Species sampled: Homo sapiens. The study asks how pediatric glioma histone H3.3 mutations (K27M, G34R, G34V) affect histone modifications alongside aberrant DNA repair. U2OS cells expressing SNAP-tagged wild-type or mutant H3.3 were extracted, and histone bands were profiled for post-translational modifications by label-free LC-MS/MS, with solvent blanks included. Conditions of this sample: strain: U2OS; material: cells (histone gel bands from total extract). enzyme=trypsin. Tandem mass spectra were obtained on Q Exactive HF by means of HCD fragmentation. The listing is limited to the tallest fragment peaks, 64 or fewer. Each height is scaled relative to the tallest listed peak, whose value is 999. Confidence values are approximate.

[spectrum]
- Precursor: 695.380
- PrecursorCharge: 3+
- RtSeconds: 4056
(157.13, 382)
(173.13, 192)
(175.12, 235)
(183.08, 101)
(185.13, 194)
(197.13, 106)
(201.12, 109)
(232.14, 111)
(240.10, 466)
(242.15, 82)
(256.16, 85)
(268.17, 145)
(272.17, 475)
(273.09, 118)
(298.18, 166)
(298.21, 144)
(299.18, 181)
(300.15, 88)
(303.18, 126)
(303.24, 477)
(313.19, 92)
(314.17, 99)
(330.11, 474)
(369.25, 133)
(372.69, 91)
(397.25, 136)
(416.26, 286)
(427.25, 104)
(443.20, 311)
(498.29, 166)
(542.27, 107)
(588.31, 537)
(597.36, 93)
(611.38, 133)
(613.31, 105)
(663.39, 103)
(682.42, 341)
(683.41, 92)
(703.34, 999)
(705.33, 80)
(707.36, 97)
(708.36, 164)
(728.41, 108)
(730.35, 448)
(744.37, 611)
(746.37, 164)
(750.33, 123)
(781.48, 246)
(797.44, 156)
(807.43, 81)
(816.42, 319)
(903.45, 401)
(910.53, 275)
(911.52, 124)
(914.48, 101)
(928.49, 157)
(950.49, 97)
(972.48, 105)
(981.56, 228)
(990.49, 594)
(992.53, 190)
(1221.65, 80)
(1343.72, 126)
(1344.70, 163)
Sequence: AIEK(prop)LAVEALSSLDGDLAGR, probability 0.90
Mods: propionylation on K4; Elemental formula: C90H154N24O32; Calculated monoisotopic mass: 2083.1161 Da; Intensity explained: 49%; Cleavages seen: 17 of 19; From protein: Creatine kinase B-type (CKB, P12277); Residues: 153-172; Species: Homo sapiens
Fragment matches:
a2: 157.13
int(LS-CO): 173.13
y1: 175.12
b2: 185.13
int(LS): 201.12
y2: 232.14
int(LAG): 242.15
int(K(prop)L): 298.21
int(AVE): 300.15
y3: 303.18
b3: 314.17
int(K(prop)LA): 369.25
y4: 416.26
int(IEK(prop)): 427.25
b4: 498.29
y6: 588.31
b5: 611.38
b6: 682.42
y7: 703.34
b7: 781.48
y8: 816.42
y9: 903.45
b8: 910.53
y10-H2O: 972.48
b9: 981.56
y10: 990.49